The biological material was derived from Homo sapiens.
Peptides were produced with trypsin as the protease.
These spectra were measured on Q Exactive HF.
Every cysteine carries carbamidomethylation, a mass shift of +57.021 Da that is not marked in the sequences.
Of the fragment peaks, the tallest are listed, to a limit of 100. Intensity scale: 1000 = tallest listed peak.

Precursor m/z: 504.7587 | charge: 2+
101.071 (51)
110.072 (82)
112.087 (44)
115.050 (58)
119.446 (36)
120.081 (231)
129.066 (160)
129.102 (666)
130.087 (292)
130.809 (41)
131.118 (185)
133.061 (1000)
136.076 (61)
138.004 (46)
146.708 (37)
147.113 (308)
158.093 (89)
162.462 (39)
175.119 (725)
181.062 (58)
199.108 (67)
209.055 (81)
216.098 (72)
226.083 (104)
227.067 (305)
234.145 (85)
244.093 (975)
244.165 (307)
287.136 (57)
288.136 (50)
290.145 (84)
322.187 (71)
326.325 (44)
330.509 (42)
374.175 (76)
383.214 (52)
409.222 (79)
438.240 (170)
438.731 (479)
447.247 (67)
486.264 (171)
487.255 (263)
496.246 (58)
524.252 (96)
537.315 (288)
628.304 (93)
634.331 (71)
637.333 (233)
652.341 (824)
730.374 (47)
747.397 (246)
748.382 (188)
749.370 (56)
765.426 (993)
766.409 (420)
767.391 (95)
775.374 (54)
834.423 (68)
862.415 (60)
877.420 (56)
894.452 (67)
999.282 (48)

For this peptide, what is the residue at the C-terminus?
Residue: lysine (K).

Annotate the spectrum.
immonium Q (101.071), immonium R-NH3 (112.087), immonium F (120.081), y1-H2O (129.102), y1-NH3 (130.087), y1 (147.113), a2 (216.098), b2-H2O (226.083), b2-NH3 (227.067), y2 (234.145), b2 (244.093), y6^2 (383.214), y7-H2O^2 (438.240), y7-NH3^2 (438.731), y7^2 (447.247), precursor-NH3^2 (496.246), y4 (537.315), b5 (628.304), y5-H2O (634.331), y5 (652.341), y6 (765.426), b6 (775.374)

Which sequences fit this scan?
#1 DQIDRFSK	very strong

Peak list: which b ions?
b2, b5 and b6.

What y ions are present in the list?
y1, y2, y4, y5, y6 and y7.

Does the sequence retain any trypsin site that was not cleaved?
The missed-cleavage count is 1, with no cut after R5.